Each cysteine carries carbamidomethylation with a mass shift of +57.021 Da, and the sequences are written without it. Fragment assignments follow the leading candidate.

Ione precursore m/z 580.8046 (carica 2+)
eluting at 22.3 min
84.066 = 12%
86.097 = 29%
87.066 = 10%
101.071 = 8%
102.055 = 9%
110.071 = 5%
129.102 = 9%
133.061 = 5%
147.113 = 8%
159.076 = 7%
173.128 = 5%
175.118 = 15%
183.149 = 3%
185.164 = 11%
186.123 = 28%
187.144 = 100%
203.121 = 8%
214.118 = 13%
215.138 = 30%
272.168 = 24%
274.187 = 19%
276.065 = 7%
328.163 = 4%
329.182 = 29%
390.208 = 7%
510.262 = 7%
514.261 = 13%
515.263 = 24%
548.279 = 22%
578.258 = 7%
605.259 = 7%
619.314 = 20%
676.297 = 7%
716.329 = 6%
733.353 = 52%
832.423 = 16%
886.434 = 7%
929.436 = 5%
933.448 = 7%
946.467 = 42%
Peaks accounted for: a(2) = 187.144, y(8) = 733.353, y(10) = 946.467, b(2) = 215.138, immonium L/I = 86.097, b(3) = 329.182, int NV-CO = 186.123, y(6) = 548.279, y(7) = 619.314, y(9) = 832.423, y(1) = 175.118, int NV = 214.118, y(4) = 390.208, int GT = 159.076, y(8)-NH3 = 716.329, y(10)-NH3 = 929.436, int NVN = 328.163
What it could be:
1) TINVNAGTTGGR - very strong
PTMs: none | Molecular formula: C46H81N17O18 | Error: +0.1 ppm | Matched intensity: 66% | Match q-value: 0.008 | Specificity: one end was not made by the enzyme

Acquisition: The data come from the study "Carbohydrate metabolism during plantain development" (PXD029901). The sample originates from Musa AAB Group. Sample conditions: material: fruit pulp; extract: phenol extraction, ammonium acetate precipitation, tryptic digest. The protease here was trypsin. The peptides were measured on Q Exactive.